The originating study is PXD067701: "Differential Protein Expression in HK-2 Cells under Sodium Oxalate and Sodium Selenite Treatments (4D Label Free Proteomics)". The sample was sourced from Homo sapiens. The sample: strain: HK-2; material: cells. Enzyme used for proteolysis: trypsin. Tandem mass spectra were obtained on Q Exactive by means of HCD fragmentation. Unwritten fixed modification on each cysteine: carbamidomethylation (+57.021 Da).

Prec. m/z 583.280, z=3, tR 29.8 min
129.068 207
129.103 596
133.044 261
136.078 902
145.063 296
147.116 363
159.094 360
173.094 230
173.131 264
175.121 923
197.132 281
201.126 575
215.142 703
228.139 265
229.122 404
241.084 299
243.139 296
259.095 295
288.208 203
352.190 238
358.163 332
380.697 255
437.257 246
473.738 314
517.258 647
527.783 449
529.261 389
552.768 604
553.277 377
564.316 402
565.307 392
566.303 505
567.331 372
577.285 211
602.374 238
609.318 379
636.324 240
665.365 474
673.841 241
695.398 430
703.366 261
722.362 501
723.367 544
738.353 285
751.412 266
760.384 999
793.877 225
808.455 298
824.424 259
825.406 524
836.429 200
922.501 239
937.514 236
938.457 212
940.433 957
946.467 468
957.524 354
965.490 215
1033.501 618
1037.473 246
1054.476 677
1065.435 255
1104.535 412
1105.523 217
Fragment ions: 175.121: y1 +R | 437.257: y3 +YV | 566.303: y4 +E | 703.366: y5 +H | 352.190: y5^2+ | 760.384: y6 +G | 380.697: y6^2+ | 946.467: y7 +W | 473.738: y7^2+ | 1033.501: y8 +S | 517.258: y8^2+ | 1104.535: y9 +A | 552.768: y9^2+ | 609.318: y10^2+ +L | 673.841: y11^2+ +E | 738.353: y12^2+ +E | 145.063: b2 +GS | 793.877: y13-NH3^2+ | 577.285: p-H2O^3+ | 136.078: Imm-Y | 159.094: Imm-W
Candidates, best first: {"GSQEELASWGHEYVR": "99%"}
Molecular formula: C76H110N22O26
Intensity explained: 38%
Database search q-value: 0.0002
Source protein: 26S proteasome non-ATPase regulatory subunit 2 (PSMD2, Q13200)
Species: Homo sapiens
Observed mass: 1746.818 Da
Order not fixed by the main ion series: G1-S2, Y13-V14